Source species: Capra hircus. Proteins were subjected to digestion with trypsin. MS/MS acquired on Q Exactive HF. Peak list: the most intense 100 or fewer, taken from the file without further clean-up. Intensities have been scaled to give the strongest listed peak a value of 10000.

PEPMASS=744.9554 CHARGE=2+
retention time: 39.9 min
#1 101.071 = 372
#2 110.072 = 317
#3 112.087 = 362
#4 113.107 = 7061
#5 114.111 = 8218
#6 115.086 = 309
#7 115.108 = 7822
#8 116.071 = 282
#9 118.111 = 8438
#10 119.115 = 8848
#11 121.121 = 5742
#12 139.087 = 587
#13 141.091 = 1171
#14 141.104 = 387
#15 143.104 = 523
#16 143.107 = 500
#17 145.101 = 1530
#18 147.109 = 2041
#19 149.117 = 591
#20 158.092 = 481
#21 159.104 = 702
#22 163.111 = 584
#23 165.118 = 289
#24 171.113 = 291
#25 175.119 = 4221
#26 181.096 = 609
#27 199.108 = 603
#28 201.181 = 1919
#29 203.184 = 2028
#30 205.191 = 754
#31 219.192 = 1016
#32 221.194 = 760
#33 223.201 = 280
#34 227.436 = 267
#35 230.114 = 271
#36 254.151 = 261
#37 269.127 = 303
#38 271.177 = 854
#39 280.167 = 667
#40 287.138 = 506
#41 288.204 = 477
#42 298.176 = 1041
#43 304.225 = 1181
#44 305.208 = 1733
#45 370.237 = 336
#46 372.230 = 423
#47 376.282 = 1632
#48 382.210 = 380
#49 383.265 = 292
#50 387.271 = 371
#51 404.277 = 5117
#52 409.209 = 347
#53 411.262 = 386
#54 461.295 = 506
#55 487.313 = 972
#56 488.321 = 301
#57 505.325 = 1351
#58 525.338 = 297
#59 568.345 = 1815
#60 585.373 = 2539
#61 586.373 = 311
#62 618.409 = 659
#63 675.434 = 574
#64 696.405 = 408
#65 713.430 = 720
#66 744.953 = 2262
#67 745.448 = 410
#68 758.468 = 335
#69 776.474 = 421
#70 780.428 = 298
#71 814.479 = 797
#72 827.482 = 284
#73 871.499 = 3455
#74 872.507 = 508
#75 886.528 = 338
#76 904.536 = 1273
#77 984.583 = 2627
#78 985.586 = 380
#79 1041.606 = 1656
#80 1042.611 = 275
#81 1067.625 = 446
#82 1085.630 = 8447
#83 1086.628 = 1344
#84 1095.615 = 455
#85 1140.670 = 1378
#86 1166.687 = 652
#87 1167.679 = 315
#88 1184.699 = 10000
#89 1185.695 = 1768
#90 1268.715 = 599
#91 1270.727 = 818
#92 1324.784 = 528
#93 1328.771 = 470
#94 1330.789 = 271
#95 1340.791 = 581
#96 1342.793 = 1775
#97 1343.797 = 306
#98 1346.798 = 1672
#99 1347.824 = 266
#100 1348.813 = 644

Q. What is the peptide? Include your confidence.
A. [+304.2054]-VTLGTQPTVLR
Posterior probability: 0.99
Could also be: none close

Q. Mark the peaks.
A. [(101.071, "imm Q"), (112.087, "imm R-NH3"), (113.107, "reporter"), (114.111, "reporter"), (115.108, "reporter"), (118.111, "reporter"), (119.115, "reporter"), (121.121, "reporter"), (158.092, "y1-NH3"), (171.113, "int(LG)"), (175.119, "y1"), (181.096, "int(PT-H2O)"), (199.108, "int(PT)"), (230.114, "int(TQ)"), (271.177, "y2-NH3"), (280.167, "int(PTV-H2O)"), (288.204, "y2"), (298.176, "int(PTV)"), (376.282, "a1"), (387.271, "y3"), (404.277, "b1"), (411.262, "int(PTVL)"), (487.313, "b2-H2O"), (488.321, "b2-H2O 13C"), (505.325, "b2"), (568.345, "y5-NH3"), (585.373, "y5"), (586.373, "y5 13C"), (618.409, "b3"), (675.434, "b4"), (696.405, "y6-NH3"), (713.430, "y6"), (744.953, "prec^2"), (745.448, "prec^2 13C"), (758.468, "b5-H2O"), (776.474, "b5"), (814.479, "y7"), (871.499, "y8"), (872.507, "y8 13C"), (886.528, "b6-H2O"), (904.536, "b6"), (984.583, "y9"), (985.586, "y9 13C"), (1067.625, "y10-H2O"), (1085.630, "y10"), (1086.628, "y10 13C")]

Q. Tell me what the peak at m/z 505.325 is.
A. Ion b2 is the peak at m/z 505.325: the first 2 residues (VT), charge 1+.

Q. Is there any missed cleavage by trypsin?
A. None.

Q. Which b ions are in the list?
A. b1, b2, b3, b4, b5 and b6.

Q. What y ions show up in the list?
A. y1, y2, y3, y5, y6, y7, y8, y9 and y10.